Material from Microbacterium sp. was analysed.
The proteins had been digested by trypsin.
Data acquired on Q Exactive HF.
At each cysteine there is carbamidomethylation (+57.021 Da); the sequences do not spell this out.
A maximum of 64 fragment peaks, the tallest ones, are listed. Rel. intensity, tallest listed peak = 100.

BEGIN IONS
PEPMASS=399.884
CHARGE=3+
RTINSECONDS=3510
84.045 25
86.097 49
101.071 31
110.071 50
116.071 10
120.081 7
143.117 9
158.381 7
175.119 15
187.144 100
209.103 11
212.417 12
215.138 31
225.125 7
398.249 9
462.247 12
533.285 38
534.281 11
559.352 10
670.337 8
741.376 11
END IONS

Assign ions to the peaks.
84.05 (imm(E-H2O)), 86.10 (imm(L/I)), 110.07 (imm(H)), 175.12 (y1), 187.14 (a2), 209.10 (AH internal), 215.14 (b2), 462.25 (y3), 533.29 (y4), 670.34 (y5), 741.38 (y6)

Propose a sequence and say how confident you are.
TLELAHAWTR
Conf.: 0.99